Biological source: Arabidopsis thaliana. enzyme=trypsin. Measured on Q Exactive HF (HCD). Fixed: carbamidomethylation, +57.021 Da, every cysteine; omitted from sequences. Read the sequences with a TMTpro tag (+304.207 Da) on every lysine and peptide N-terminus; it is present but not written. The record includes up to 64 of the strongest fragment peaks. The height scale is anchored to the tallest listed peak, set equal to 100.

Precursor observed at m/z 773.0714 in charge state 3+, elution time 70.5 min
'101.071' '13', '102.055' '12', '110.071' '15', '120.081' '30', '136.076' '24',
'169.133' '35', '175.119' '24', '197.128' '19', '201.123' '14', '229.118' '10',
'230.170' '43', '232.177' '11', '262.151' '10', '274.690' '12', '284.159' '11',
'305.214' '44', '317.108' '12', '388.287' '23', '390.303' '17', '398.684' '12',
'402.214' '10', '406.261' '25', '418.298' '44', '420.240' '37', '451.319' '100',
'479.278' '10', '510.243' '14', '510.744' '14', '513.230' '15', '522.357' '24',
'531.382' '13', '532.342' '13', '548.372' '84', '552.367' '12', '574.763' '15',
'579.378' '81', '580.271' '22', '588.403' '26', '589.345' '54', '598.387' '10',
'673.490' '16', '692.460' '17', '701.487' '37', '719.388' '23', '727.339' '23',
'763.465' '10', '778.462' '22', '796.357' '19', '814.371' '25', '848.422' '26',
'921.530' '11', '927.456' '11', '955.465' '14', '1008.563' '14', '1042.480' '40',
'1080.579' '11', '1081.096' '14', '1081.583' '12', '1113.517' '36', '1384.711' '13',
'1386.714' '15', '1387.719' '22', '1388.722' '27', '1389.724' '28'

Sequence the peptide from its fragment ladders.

The 3+ precursor at m/z 773.0714 corresponds to a neutral mass of 2316.192 Da.

y-ion series, C-terminus onward, starting at 19.018 (water plus a proton):
y1 451.319: +432.301 = K(+304.21)
y2 522.357: +71.038 = A
y3 579.378: +57.021 = G
y4 692.460: +113.082 = L/I
y? 921.530: +229.070 = a gap consistent with D + N
y? 1008.563: +87.033 = S
Final y -> MH+: 1308.64 = a gap that this step does not resolve

Here is the b series, read from the N-terminus and starting from a proton (1.007):
b1 420.240: +419.233 = maybe D, after taking off the terminal +304.21
b2 580.271: +160.031 = C(+57.02)
b3 727.339: +147.068 = F
b4 814.371: +87.032 = S
b5 927.456: +113.085 = L/I
b6 1042.480: +115.024 = D
b7 1113.517: +71.037 = A

Joining the ladders at b 1113.517 and y 1008.563: 196.13 = a gap consistent with P + V

These steps get as far as (419.233 Da)CFSLDA(196.13 Da)S(229.070 Da)LGAK, leaving the gaps open. L is written for L/I.

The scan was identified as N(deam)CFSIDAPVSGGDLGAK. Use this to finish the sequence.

419.233 Da is (tmtpro)-N(deam), whose residues add up to 419.234.
196.13 Da is PV, whose residues add up to 196.121.
229.070 Da is GGD, whose residues add up to 229.070.
Peptide mass: 2316.192 Da (calculated).

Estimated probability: 99%
Ions assigned: 451.319: y1 | 579.378: y3 | 305.214: intact tag | 1042.480: b6 | 420.240: b1 | 1113.517: b7 | 120.081: imm. F | 814.371: b4 | 522.357: y2 | 727.339: b3 | 580.271: b2 | 796.357: b4-18 | 692.460: y4 | 513.230: int. PVSGGD | 1008.563: y8 | 317.108: int. SGGD | 921.530: y7 | 927.456: b5 | 284.159: int. PVS